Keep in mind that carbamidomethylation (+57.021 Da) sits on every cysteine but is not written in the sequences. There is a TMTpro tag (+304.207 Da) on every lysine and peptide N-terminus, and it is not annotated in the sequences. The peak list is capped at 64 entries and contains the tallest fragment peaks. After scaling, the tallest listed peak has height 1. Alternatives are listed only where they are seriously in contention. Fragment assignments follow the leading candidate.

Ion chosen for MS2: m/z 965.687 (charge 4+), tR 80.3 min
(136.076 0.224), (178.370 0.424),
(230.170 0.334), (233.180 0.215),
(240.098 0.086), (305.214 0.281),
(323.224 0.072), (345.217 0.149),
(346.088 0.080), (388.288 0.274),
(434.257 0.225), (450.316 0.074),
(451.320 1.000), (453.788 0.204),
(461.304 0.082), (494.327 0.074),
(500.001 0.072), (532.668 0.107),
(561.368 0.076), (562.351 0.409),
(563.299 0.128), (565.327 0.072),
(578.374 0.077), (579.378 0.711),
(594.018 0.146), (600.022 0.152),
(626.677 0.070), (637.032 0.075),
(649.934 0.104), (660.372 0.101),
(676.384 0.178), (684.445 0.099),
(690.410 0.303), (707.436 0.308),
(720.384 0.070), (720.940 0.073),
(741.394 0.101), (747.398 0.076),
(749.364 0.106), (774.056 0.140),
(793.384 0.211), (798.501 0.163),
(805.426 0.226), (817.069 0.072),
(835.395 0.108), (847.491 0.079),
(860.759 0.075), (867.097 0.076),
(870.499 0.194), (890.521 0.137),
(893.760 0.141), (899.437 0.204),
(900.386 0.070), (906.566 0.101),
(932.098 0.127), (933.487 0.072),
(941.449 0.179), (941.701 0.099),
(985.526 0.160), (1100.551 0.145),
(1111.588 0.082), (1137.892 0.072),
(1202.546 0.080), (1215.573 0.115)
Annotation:
451.320 → y1
579.378 → y2
707.436 → y3
870.499 → y4
985.526 → y5
1100.551 → y6
1215.573 → y7
434.257 → b1
649.934 → b3(2+)
847.491 → b6(2+)
565.327 → b6(3+)
561.368 → y2-H2O
562.351 → y2-NH3
690.410 → y3-NH3
684.445 → b4-H3PO4(2+)
798.501 → b6-H3PO4(2+)
346.088 → DDD internal
136.076 → immonium Y
305.214 → cleaved tag
Candidates: {"EKKS(+79.97)LDS(+79.97)DES(+79.97)EDEDDDYQQK": "confident"}
PTMs: phosphorylation on S4, phosphorylation on S7 and phosphorylation on S10 | Theoretical neutral mass: 3858.7157 Da | Share of listed intensity explained: 45% | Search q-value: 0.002 | Order not shown by the fragments: S4-D6, S7-E13

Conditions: The analysed material came from Mus musculus. Pancreas ground under liquid nitrogen, lysed with SDC, S-trap tryptic digestion, TMTpro 16-plex labelling, Fe-NTA phosphopeptide enrichment, nanoLC Orbitrap Fusion Lumos with FAIMS, DDA hrMS2. Recorded for this sample: material: pancreas tissue; extract: phosphopeptide enrichment (Fe-NTA). Cleavage enzyme: trypsin. Run on Orbitrap Fusion Lumos, fragmented with HCD.